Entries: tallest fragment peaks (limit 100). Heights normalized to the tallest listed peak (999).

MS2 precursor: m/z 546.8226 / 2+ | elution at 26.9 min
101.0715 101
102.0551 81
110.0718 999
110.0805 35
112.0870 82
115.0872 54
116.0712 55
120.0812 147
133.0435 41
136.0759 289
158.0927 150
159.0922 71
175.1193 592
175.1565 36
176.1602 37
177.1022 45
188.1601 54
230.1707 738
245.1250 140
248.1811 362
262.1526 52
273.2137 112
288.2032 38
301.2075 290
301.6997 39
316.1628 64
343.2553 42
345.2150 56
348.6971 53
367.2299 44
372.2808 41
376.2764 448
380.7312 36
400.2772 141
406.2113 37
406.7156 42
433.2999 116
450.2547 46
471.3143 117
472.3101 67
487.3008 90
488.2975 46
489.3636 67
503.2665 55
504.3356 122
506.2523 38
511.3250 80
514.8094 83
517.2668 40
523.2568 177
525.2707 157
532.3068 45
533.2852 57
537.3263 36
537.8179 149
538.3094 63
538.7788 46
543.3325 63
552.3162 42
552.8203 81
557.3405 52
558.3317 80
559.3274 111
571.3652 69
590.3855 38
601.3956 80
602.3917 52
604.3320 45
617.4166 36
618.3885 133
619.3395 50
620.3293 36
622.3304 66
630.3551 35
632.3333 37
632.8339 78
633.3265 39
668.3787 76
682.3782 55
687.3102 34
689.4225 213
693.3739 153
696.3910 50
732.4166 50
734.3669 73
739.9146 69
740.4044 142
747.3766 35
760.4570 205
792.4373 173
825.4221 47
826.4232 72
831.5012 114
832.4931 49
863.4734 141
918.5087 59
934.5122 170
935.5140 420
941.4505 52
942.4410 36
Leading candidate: [TMT6plex]-AVAFAAASR 0.99
Elemental formula: C46[13C]4H82N13[15N]O13
Monoisotopic mass: 1091.6290 Da
Precursor error: +1.5 ppm
Share of listed intensity explained: 36%
Backbone bonds with an ion: 8 of 8
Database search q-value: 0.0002
Organism: Rattus norvegicus
Fragment ions:
175.1193: y1
262.1526: y2
622.3304: y6
693.3739: y7
792.4373: y8
301.2075: b1
400.2772: b2
471.3143: b3
618.3885: b4
689.4225: b5
760.4570: b6
831.5012: b7
158.0927: y1-NH3
245.1250: y2-NH3
316.1628: y3-NH3
604.3320: y6-H2O
273.2137: a1
372.2808: a2
590.3855: a4
537.8179: p-H2O++
538.3094: p-NH3++
112.0870: imm R-NH3
120.0812: imm F
230.1707: intact tag

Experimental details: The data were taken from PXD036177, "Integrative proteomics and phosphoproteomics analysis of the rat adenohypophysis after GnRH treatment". Sample from Rattus norvegicus. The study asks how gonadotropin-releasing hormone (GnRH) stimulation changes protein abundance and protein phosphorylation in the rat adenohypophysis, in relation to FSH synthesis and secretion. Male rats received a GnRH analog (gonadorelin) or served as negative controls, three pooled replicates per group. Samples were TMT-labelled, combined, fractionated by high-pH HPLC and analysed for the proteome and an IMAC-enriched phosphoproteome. Experimental condition: material: adenohypophysis; multiplexed conditions: negative control and GnRH (gonadorelin) treated. Cleavage enzyme: trypsin. MS/MS on Q Exactive HF, fragmentation by HCD.